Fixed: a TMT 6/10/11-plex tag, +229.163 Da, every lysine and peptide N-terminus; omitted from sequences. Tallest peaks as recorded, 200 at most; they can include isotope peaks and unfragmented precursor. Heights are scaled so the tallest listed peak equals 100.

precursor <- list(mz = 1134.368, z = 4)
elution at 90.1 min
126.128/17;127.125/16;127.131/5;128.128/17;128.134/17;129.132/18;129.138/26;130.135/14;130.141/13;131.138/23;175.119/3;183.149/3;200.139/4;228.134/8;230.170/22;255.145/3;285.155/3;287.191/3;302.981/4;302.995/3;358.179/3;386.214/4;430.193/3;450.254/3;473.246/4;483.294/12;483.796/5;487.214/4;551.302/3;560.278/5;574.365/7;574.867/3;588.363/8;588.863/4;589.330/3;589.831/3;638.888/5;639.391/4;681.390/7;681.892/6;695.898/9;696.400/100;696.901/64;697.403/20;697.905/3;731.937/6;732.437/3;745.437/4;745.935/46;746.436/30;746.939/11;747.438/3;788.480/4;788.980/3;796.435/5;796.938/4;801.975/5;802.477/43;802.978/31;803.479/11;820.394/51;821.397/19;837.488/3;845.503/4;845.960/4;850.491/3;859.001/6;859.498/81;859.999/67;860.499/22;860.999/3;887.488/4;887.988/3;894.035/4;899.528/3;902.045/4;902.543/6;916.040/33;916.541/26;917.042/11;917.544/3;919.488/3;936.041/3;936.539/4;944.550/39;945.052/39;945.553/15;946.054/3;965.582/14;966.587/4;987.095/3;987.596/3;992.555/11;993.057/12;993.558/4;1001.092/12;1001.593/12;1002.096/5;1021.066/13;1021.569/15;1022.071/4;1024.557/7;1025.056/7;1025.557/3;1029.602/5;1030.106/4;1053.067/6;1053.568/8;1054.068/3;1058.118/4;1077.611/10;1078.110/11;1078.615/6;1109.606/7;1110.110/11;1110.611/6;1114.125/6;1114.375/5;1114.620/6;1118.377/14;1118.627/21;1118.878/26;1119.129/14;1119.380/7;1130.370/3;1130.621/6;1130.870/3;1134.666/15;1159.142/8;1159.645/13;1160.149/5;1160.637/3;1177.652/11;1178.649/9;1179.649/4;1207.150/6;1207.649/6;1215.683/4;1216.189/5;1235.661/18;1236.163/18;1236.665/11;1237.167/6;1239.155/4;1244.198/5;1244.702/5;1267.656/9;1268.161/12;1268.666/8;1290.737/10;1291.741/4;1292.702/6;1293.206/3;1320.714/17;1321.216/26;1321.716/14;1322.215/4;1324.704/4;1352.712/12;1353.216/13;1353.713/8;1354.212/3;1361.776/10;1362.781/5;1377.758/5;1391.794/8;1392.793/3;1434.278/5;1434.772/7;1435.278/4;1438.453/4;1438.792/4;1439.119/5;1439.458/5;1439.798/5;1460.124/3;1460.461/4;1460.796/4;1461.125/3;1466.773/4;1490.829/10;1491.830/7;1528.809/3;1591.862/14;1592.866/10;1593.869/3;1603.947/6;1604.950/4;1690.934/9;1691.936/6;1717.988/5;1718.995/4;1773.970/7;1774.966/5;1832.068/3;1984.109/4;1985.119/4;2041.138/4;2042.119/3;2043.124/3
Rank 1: GYTGKPITDVINIGIGGSDLGPLM[Oxidation]VTEALKPYSSGGPR (confidence 99%)
Molecular formula: C194[13C]12H336N47[15N]3O61S
Calculated mass: 4533.4761 Da
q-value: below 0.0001
Residues whose order the peaks leave open: G4-K5, P6-I7, S18-D19, P22-L23, T26-E27, P31-Y32, G35-P37
Assigned peaks:
- 175.12: y1
- 386.21: y4
- 473.25: y5
- 560.28: y6
- 820.39: y8
- 1177.65: y9
- 589.33: y9++
- 1290.74: y10
- 1361.78: y11
- 681.39: y11++
- 1591.86: y13
- 796.44: y13++
- 1690.93: y14
- 919.49: y15++
- 1024.56: y17++
- 1053.07: y18++
- 1109.61: y19++
- 1239.16: y22++
- 1267.66: y23++
- 1352.71: y25++
- 1022.07: y36++++
- 287.19: b1
- 450.25: b2
- 551.30: b3
- 965.58: b5
- 483.29: b5++
- 588.36: b7++
- 638.89: b8++
- 1391.79: b9
- 696.40: b9++
- 745.94: b10++
- 1603.95: b11
- 802.48: b11++
- 1717.99: b12
- 859.50: b12++
- 916.04: b13++
- 944.55: b14++
- 1001.09: b15++
- 1029.60: b16++
- 1058.12: b17++
- 1159.14: b19++
- 1215.68: b20++
- 1244.20: b21++
- 255.15: y2-NH3
- 1159.65: y9-H2O
- 1773.97: y15-CH4SO
- 887.49: y15-CH4SO++
- 1984.11: y17-CH4SO
- 992.56: y17-CH4SO++
- 2041.14: y18-CH4SO
- 1021.07: y18-CH4SO++
- 1077.61: y19-CH4SO++
- 1207.15: y22-CH4SO++
- 1235.66: y23-CH4SO++
- 1320.71: y25-CH4SO++
- 850.49: b12-H2O++
- 936.04: b14-NH3++
- 1118.38: p-CH4SO++++
- 200.14: int IN-CO
- 228.13: int IN
- 285.16: int NIG
- 358.18: int PLM[Oxidation]
- 230.17: intact tag
- 126.13: reporter
- 127.13: reporter
- 127.13: reporter
- 128.13: reporter
- 128.13: reporter
- 129.13: reporter
- 129.14: reporter
- 130.14: reporter
- 130.14: reporter
- 131.14: reporter
- 483.80: b5++ iso1
- 588.86: b7++ iso1
- 589.83: y9++ iso1
- 639.39: b8++ iso1
- 681.89: y11++ iso1
- 696.90: b9++ iso1
- 697.40: b9++ iso2
- 697.91: b9++ iso3
- 746.44: b10++ iso1
- 746.94: b10++ iso2
- 747.44: b10++ iso3
- 796.94: y13++ iso1
- 802.98: b11++ iso1
- 803.48: b11++ iso2
- 821.40: y8 iso1
- 860.00: b12++ iso1
- 860.50: b12++ iso2
- 861.00: b12++ iso3
- 887.99: y15-CH4SO++ iso1
- 916.54: b13++ iso1
- 917.04: b13++ iso2
- 917.54: b13++ iso3
- 936.54: b14-NH3++ iso1
- 945.05: b14++ iso1
- 945.55: b14++ iso2
- 946.05: b14++ iso3
- 966.59: b5 iso1
- 993.06: y17-CH4SO++ iso1
- 993.56: y17-CH4SO++ iso2
- 1001.59: b15++ iso1
- 1002.10: b15++ iso2
- 1021.57: y18-CH4SO++ iso1
- 1025.06: y17++ iso1
- 1025.56: y17++ iso2
- 1030.11: b16++ iso1
- 1053.57: y18++ iso1
- 1054.07: y18++ iso2
- 1078.11: y19-CH4SO++ iso1
- 1078.62: y19-CH4SO++ iso2
- 1110.11: y19++ iso1
- 1110.61: y19++ iso2
- 1118.63: p-CH4SO++++ iso1
- 1118.88: p-CH4SO++++ iso2
- 1119.13: p-CH4SO++++ iso3
- 1178.65: y9 iso1
- 1179.65: y9 iso2
- 1207.65: y22-CH4SO++ iso1
- 1216.19: b20++ iso1
- 1236.16: y23-CH4SO++ iso1
- 1236.67: y23-CH4SO++ iso2
- 1237.17: y23-CH4SO++ iso3
- 1244.70: b21++ iso1
- 1268.16: y23++ iso1
- 1268.67: y23++ iso2
- 1291.74: y10 iso1
- 1321.22: y25-CH4SO++ iso1
- 1321.72: y25-CH4SO++ iso2
- 1322.22: y25-CH4SO++ iso3
- 1353.22: y25++ iso1
- 1353.71: y25++ iso2
- 1354.21: y25++ iso3
- 1362.78: y11 iso1
- 1392.79: b9 iso1
- 1592.87: y13 iso1
- 1593.87: y13 iso2
- 1604.95: b11 iso1
- 1691.94: y14 iso1
- 1719.00: b12 iso1
- 1774.97: y15-CH4SO iso1
- 1985.12: y17-CH4SO iso1

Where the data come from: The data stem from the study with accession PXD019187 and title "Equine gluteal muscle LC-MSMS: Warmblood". Sample organism: Equus caballus. Recorded for this sample: strain: Warmblood; material: gluteus medius muscle; mixed groups: myofibrillar myopathy and control horses in one TMT10 set; extract: RIPA buffer protein extract, tryptic peptides. Enzyme: trypsin. Acquisition was done on Q Exactive HF.